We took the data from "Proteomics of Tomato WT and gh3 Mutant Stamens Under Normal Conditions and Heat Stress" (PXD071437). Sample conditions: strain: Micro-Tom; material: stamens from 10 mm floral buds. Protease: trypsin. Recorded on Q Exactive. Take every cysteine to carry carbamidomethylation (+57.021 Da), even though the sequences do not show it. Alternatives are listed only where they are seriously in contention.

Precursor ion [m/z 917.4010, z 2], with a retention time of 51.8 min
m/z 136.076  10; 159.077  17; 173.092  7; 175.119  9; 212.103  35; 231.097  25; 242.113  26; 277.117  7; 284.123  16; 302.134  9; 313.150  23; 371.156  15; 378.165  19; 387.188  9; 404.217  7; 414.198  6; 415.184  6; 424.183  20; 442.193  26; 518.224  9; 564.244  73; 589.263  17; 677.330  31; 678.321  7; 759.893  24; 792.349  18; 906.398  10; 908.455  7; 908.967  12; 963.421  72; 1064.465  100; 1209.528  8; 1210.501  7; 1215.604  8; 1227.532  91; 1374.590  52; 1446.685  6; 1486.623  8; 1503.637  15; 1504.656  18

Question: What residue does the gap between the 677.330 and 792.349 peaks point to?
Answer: Here the gap is 115.019, a match for aspartate (D) with its residue mass of 115.027.

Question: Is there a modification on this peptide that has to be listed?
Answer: No modification to report.

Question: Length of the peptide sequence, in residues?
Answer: 16 residues.

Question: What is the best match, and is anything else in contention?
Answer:
1. ASATEFYTGNDICQEK | 99%

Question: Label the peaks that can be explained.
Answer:
  404.217 y3
  564.244 y4
  677.330 y5
  792.349 y6
  906.398 y7
  963.421 y8
  1064.465 y9
  1227.532 y10
  1374.590 y11
  1503.637 y12
  159.077 b2
  387.188 y3-NH3
  1209.528 y10-H2O
  1210.501 y10-NH3
  1486.623 y12-NH3
  212.103 b3-H2O
  313.150 b4-H2O
  442.193 b5-H2O
  589.263 b6-H2O
  173.092 internal AT
  231.097 internal TE
  277.117 internal EF
  284.123 internal ATE-H2O
  302.134 internal ATE
  378.165 internal TEF
  136.076 imm. Y

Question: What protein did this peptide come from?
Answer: Uncharacterized protein (LOC101255245, A0A3Q7ENU3), residues 23 to 38; number of other genes with the same peptide: 2.

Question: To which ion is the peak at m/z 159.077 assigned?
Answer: The annotation at m/z 159.077 is b2, which stands for the first 2 residues (AS), charge 1+.

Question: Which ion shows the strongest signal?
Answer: Peak m/z 1064.465 -> y9: the last 9 residues (TGNDICQEK), charge 1+.

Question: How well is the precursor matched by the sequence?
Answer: Theory gives m/z 917.4016; the error is then -0.7 ppm.